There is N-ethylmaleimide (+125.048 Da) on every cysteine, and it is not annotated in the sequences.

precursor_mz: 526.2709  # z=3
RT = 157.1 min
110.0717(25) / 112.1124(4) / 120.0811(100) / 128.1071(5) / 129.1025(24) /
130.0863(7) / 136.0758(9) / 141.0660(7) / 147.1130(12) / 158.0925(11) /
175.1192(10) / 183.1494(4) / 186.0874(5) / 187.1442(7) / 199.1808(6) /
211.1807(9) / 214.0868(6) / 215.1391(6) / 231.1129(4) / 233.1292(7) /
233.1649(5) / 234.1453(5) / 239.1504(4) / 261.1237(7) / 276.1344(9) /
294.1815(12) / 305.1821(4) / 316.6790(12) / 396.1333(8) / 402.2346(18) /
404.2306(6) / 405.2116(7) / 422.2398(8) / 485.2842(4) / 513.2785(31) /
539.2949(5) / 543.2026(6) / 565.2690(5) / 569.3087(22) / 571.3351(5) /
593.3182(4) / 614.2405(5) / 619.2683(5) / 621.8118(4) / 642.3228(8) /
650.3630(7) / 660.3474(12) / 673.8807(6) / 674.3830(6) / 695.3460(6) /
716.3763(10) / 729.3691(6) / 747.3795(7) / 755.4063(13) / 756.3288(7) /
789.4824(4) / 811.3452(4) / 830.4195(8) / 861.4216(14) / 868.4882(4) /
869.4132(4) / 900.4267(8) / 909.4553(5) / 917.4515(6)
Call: VRQEFSNFFQFK
Confidence: 0.99
PTMs: none | Precursor mass error: +4.7 ppm | Matched intensity: 52% | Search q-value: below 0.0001 | Observed mass: 1575.791 Da | Stretches of unproven order: V1-E4
Peak annotations: 120.0811: b2-NH3++, 513.2785: b4, 129.1025: y1-H2O, 569.3087: y4, 861.4216: b7, 660.3474: b5, 294.1815: y2, 147.1130: y1, 716.3763: y5, 276.1344: internal-FQ, 830.4195: y6, 900.4267: y7-NH3, 422.2398: y3, 405.2116: y3-NH3, 130.0863: y1-NH3, 747.3795: b6, 917.4515: y7, 729.3691: b6-H2O, 404.2306: y3-H2O, 239.1504: b2-NH3, 485.2842: a4

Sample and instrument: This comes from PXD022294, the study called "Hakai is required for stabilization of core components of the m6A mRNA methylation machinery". Sample organism: Drosophila melanogaster. Recorded for this sample: strain: S2R+; material: cells; genotype: control knockdown (lacZ dsRNA). Digestion: trypsin. Measured on Q Exactive Plus (HCD).